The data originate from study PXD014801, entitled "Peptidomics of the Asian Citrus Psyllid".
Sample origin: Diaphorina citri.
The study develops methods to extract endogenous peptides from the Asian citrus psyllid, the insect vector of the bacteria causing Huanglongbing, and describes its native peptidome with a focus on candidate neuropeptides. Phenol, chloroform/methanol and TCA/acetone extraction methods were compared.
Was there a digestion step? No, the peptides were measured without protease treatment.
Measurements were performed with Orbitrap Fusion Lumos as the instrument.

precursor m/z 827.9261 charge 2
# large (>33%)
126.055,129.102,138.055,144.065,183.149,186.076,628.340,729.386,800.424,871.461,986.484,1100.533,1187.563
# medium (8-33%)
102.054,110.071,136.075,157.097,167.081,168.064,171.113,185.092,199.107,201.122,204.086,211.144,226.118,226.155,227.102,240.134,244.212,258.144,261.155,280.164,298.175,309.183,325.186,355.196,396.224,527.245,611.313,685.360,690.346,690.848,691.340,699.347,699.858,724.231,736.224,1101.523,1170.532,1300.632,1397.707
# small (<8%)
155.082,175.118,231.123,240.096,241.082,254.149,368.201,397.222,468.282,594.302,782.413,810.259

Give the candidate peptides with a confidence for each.
LGSPLSNDAATPNRLE (99%)

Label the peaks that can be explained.
628.340 y5; 729.386 y6; 800.424 y7; 871.461 y8; 986.484 y9; 1100.533 y10; 1187.563 y11; 1300.632 y12; 1397.707 y13; 699.347 y13(2+); 171.113 b2; 258.144 b3; 355.196 b4; 468.282 b5; 611.313 y5-NH3; 782.413 y7-H2O; 1170.532 y11-NH3; 690.346 y13-H2O(2+); 690.848 y13-NH3(2+); 240.134 b3-H2O; 157.097 int. SP-CO; 167.081 int. SP-H2O; 183.149 int. PL-CO; 185.092 int. SP; 199.107 int. TP; 201.122 int. LS; 211.144 int. PL; 280.164 int. SPL-H2O; 298.175 int. SPL; 368.201 int. PNR; 527.245 int. PLSND; 102.054 E immonium

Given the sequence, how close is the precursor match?
The calculated value is m/z 827.9234, and the resulting error is +3.3 ppm.

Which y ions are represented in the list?
y5, y6, y7, y8, y9, y10, y11, y12 and y13.

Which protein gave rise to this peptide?
Glycine-rich cell wall structural protein 1.0-like (LOC103505801, A0A1S3CV22), residues 13 to 28.

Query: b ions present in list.
b2, b3, b4 and b5.